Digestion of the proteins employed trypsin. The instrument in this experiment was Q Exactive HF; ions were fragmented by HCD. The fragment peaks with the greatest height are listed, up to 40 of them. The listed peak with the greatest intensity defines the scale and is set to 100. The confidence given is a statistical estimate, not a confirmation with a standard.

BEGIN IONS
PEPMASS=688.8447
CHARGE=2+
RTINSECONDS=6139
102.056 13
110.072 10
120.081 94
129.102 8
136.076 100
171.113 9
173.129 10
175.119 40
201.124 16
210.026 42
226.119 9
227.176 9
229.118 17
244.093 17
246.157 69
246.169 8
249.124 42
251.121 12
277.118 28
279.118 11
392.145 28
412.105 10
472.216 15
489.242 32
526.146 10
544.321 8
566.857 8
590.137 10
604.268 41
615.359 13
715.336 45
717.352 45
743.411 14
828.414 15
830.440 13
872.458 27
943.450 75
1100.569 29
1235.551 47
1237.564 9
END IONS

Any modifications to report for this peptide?
The answer is no.

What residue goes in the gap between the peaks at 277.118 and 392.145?
The separation is 115.027, consistent with aspartate (D) at residue mass 115.027.

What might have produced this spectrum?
{"FEDLEQALQQR": "99%"}

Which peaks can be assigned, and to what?
102.056 immonium E
120.081 immonium F
175.119 y1
249.124 a2
277.118 b2
392.145 b3
544.321 y4
615.359 y5
743.411 y6
872.458 y7
1100.569 y9

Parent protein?
Tripartite motif-containing protein 3 (TRIM3, O75382), residues 205 to 215.

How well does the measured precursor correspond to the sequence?
Computed m/z 688.8439, giving +1.2 ppm error.

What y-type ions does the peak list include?
y1, y4, y5, y6, y7 and y9.